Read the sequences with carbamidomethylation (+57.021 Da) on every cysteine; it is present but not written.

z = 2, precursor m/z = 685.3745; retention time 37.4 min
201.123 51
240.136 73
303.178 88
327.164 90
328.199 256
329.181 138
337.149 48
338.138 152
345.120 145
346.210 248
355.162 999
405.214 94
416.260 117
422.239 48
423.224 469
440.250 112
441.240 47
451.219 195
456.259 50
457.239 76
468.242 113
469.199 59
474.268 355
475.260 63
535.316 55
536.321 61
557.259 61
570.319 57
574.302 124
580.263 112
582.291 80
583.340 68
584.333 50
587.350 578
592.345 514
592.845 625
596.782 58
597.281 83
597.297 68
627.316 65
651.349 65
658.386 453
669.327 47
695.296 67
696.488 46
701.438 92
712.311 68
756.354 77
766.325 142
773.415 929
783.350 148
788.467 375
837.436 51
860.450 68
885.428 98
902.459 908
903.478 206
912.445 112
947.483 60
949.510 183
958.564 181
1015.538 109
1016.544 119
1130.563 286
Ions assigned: y3 303.178; y4 416.260; y7 701.438; y8 788.467; y10 958.564; y12²⁺ 592.345; b5 469.199; b6 582.291; b7 669.327; b8 756.354; y12-H2O²⁺ 583.340; y12²⁺ isotope 592.845
Possible sequences:
- DAPQGLSSVVLGAR: high, 90%
Modified residues: none
Elemental formula: C58H100N18O20
Monoisotopic mass: 1368.7361 Da
Matched intensity: 20%
From protein: aldehyde dehydrogenase (NAD(+)) (CCNA_01274, A0A0H3C7Q9)
Position in protein: 207-220
Species: Caulobacter vibrioides
Measured neutral mass: 1368.734 Da
Order taken from the database: D1-A2, P3-Q4, G12-R14

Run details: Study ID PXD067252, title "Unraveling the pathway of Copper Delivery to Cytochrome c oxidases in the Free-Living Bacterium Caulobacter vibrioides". In terms of species, the sample is from Caulobacter vibrioides NA1000. Sample details: strain: NA1000; material: whole cells. Enzyme used for proteolysis: trypsin. Acquired on timsTOF Pro.